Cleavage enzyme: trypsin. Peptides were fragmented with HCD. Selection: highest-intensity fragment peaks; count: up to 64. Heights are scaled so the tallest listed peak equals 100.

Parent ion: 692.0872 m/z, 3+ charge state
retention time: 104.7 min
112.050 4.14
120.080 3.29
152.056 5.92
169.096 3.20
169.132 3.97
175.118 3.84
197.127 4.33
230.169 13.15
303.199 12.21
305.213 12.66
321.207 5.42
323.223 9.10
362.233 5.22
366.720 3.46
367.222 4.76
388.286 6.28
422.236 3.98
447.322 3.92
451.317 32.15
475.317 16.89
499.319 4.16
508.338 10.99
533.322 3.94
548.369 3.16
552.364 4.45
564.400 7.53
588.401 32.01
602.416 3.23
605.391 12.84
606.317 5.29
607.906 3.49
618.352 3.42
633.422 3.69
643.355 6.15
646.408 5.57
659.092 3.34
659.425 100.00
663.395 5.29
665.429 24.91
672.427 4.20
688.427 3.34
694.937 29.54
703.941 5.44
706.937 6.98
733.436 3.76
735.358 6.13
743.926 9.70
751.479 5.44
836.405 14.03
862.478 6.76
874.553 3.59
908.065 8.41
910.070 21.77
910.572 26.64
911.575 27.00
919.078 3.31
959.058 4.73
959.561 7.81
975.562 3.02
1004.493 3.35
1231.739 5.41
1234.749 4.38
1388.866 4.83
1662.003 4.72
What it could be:
#1 (tmtpro)-GILPPK(tmtpro)ES(ph)LK(tmtpro), probability 99%
Modified residues: a TMTpro tag on the N-terminus, a TMTpro tag on K6, phosphorylation on S8 and a TMTpro tag on K10 | Molecular formula: C74[13C]21H164N15[15N]6O26P | Calculated mass: 2073.2421 Da | Mass error: -1.1 ppm | Cleavages seen: 7 of 9 | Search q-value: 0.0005 | Precursor neutral mass: 2073.240 Da | Residues the ladder does not order: P4-K6
Fragment matches: 305.213: cleaved tag; 362.233: b1; 447.322: a2; 451.317: y1; 475.317: b2; 564.400: y2; 588.401: b3; 607.906: b6(2+); 633.422: y3-H3PO4; 646.408: y6-H3PO4(2+); 659.425: prec-H3PO4(3+); 672.427: b7(2+); 694.937: y7-H3PO4(2+); 706.937: b8-H3PO4(2+); 743.926: y7(2+); 751.479: y8-H3PO4(2+); 1388.866: y7-H3PO4